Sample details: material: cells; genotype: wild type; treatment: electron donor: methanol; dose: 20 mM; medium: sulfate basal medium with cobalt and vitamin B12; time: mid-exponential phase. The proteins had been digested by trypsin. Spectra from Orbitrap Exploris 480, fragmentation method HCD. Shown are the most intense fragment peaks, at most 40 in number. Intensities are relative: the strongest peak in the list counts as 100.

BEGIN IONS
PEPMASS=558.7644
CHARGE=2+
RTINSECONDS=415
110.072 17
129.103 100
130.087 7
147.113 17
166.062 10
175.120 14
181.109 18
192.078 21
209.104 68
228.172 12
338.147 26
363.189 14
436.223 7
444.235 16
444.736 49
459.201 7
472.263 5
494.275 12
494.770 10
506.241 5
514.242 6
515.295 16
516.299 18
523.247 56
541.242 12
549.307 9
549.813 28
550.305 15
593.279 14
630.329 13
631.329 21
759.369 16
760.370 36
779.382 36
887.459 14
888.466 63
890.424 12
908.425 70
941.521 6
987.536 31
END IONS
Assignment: AHESVTESEK, confident, 99%
Mods: none
Formula: C45H73N13O20
Theoretical neutral mass: 1115.5095 Da
Error: +4.3 ppm
Cleavages seen: 6 of 9
Residues the ladder does not order: S4-V5, T6-E7, S8-E9
Assigned peaks:
129.103  y1-H2O
908.425  y8
209.104  b2
523.247  y9^2
779.382  y7
338.147  b3
181.109  a2
110.072  imm(H)
147.113  y1
363.189  y3
593.279  y5
130.087  y1-NH3
514.242  y9-H2O^2
506.241  b5-H2O